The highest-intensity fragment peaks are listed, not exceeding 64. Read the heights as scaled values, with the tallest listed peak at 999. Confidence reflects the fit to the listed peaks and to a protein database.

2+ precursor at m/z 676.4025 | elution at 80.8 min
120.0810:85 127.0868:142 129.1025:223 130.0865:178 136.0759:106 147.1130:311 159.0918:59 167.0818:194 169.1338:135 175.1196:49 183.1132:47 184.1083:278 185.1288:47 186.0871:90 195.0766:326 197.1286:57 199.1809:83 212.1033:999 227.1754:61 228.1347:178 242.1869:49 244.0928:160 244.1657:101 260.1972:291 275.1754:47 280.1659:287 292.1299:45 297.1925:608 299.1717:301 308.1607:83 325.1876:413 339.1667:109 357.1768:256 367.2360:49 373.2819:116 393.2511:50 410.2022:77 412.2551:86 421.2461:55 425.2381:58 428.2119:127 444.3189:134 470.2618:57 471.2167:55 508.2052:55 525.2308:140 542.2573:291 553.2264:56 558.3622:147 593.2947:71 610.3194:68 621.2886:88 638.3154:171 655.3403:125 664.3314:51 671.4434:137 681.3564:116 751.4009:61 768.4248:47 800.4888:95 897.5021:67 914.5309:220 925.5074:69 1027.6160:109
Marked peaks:
ion	m/z
y1 +K	147.1130
y2 +I	260.1972
y3 +I	373.2819
y4 +A	444.3189
y5 +N	558.3622
y6 +L	671.4434
y7 +E	800.4888
y8 +N	914.5309
y9 +L	1027.6160
b2 +(+26.02)-QG	212.1033
b3 +L	325.1876
b6 +LNE	681.3564
y1-H2O	129.1025
y1-NH3	130.0865
y2-H2O	242.1869
y8-NH3	897.5021
b2-NH3	195.0766
b3-NH3	308.1607
b4-NH3	421.2461
b6-NH3	664.3314
a1	127.0868
a2	184.1083
a3	297.1925
int. AI	185.1288
int. NA	186.0871
int. LL-CO	199.1809
int. LL	227.1754
int. LN	228.1347
int. NE	244.0928
int. LNA	299.1717
int. LNE-H2O	339.1667
int. LNE	357.1768
int. LNAI	412.2551
int. ELNA	428.2119
int. LLNE	470.2618
int. NELN	471.2167
First choice: (+26.02)-QGLLNELNAIIK
Certainty: 0.85
Could also be: anything else - 0.15
Monoisotopic mass: 1350.7871 Da
Precursor mass error: +2.5 ppm
Intensity explained: 72%
Bond coverage: 10 of 11
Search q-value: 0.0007
Species: Treponema denticola
Order not fixed by the main ion series: Q1-G2

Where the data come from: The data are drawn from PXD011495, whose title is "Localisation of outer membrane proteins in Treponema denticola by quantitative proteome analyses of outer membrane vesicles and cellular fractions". Organism of origin: Treponema denticola ATCC 35405. The sample: strain: ATCC 35405. The digestion used trypsin. Fragmentation: HCD; instrument: Q Exactive.